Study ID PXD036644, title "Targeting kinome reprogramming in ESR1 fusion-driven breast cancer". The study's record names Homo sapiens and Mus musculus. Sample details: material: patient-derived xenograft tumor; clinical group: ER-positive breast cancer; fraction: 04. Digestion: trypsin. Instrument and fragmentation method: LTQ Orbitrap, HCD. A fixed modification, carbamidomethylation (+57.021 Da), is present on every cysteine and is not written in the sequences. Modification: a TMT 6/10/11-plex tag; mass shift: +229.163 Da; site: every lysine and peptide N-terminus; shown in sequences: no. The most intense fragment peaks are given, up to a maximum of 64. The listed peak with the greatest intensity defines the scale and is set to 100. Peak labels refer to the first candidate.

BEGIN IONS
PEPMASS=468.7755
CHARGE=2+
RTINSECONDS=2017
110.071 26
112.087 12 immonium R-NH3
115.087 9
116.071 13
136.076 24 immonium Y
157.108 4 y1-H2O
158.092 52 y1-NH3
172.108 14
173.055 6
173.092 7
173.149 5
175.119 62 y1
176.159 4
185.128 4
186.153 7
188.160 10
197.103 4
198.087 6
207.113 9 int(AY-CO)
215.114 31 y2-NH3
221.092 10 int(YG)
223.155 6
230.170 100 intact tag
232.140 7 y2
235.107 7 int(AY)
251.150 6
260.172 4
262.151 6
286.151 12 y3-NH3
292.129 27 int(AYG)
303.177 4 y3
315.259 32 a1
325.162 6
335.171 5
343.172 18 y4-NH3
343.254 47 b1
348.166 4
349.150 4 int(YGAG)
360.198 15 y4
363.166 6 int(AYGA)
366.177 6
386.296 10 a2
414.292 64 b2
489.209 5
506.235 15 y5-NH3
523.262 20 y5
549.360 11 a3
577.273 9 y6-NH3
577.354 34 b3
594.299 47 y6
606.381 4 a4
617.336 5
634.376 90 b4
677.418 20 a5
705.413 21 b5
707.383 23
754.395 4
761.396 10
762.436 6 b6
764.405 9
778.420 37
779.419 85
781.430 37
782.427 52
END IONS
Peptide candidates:
1. LAYGAGR [99%]
PTMs: only the fixed ones
Formula: C39[13C]4H70N11[15N]O11
Precursor mass error: -2.9 ppm
Explained intensity: 66%
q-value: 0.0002
From protein: Protein DDI1 homolog 2 (DDI2, Q5TDH0)
Organism: Homo sapiens
Precursor neutral mass: 935.536 Da